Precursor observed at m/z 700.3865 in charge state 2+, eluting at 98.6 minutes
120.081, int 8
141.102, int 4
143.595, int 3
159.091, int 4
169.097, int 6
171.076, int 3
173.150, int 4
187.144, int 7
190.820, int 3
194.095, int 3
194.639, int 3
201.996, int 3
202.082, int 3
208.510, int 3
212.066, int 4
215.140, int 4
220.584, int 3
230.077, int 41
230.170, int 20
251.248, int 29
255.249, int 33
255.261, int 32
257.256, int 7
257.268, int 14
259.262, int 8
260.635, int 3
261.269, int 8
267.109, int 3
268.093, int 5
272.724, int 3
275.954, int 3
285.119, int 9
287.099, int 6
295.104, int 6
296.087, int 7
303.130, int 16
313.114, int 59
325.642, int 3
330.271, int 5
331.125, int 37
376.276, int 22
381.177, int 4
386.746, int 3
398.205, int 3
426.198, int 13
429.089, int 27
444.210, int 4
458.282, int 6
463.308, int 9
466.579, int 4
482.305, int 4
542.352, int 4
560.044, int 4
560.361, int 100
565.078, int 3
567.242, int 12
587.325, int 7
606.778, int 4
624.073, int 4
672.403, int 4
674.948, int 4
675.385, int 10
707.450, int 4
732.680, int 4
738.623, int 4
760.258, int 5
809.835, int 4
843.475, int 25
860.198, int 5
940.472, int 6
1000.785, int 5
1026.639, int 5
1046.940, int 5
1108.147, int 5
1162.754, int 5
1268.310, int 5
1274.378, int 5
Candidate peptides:
  DNTLLPADPSK[TMT6plex] (99%)
Theoretical neutral mass: 1398.7557 Da | Cleavages seen: 8 of 10 | Protein: Junctional adhesion molecule A (A0A3Q2EJB5) | Location: 163-173 | Precursor neutral mass: 1398.758 Da
Explained peaks: 141.10 is internal PA-CO, 169.10 is internal PA, 187.14 is internal TL-CO, 202.08 is a2, 212.07 is b2-H2O, 215.14 is internal TL, 230.08 is b2, 230.17 is intact tag, 303.13 is a3, 313.11 is b3-H2O, 331.13 is b3, 376.28 is y1, 381.18 is internal PADP, 426.20 is b4-H2O, 444.21 is b4, 463.31 is y2, 542.35 is y3-H2O, 560.36 is y3, 675.39 is y4, 843.48 is y6

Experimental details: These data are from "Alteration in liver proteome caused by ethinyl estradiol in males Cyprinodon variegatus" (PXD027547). The specimen is from Cyprinodon variegatus. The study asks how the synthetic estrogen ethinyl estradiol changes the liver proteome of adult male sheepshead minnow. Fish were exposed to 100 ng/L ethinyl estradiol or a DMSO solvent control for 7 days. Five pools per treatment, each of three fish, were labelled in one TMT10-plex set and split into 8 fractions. Sample details: run type: fraction series; material: liver; sex: male; TMT mix: 5 ethinyl estradiol 100 ng/L pools and 5 solvent control (DMSO) pools; time: 7 days exposure. Digestion protease: trypsin. Note that the instrument was LTQ Orbitrap Elite.